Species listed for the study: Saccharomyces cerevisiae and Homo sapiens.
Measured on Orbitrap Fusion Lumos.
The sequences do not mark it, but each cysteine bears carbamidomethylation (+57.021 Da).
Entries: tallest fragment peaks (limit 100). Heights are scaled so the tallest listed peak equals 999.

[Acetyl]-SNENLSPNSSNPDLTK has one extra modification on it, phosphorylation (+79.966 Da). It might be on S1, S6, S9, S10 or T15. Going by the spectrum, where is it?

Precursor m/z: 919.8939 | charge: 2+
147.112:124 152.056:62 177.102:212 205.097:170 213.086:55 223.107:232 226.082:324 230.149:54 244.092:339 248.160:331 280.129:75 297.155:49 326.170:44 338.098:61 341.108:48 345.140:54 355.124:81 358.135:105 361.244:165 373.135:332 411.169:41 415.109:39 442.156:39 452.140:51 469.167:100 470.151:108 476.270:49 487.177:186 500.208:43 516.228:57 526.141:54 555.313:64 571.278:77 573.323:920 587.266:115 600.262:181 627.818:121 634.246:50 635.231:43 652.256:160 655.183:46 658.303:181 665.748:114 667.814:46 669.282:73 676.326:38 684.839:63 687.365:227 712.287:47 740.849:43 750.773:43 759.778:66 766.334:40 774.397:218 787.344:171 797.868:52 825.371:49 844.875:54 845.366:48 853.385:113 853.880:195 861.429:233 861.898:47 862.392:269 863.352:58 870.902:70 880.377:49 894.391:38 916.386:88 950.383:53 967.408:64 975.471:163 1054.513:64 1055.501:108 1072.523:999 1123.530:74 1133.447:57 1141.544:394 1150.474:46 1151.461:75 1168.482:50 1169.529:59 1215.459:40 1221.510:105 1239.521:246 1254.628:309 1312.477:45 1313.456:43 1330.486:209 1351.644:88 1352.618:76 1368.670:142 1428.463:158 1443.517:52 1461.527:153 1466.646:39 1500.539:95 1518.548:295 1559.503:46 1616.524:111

Supporting ion data: y8 at 861.429, y9 at 975.471 and y10 at 1072.523. Fit: S6, not S9. A fit to y7 at 774.397, y8 at 861.429 and y10 at 1072.523 is obtained with S6 and not with S10. Supporting ion data: b2 at 244.092, b3 at 373.135 and y11 at 1239.521. Fit: S6, not S1. The modification resides on S6; written in full, [Acetyl]-SNENLS[Phospho]PNSSNPDLTK.

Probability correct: 99%
Fragment assignments:
ion	m/z
y1	147.112
internal PD	213.086
b2-H2O	226.082
y2-H2O	230.149
b2	244.092
y2	248.160
internal PDL	326.170
a3	345.140
b3-H2O	355.124
internal NEN	358.135
y3	361.244
b3	373.135
b4-H2O	469.167
b4-NH3	470.151
y4	476.270
b4	487.177
internal PNSSN	500.208
y5-H2O	555.313
y11-H3PO4++	571.278
y5	573.323
b5	600.262
y12-H3PO4++	627.818
b6-H3PO4	669.282
y13-H3PO4++	684.839
y6	687.365
b7-H3PO4	766.334
y7	774.397
y8	861.429
precursor-H3PO4++	870.902
b8-H3PO4	880.377
b9-H3PO4	967.408
y9	975.471
y10-H2O	1054.513
y10-NH3	1055.501
y10	1072.523
y11-H3PO4	1141.544
b11-H3PO4	1168.482
y11-H2O	1221.510
y11	1239.521
y12-H3PO4	1254.628
y12	1352.618
y13-H3PO4	1368.670
y13	1466.646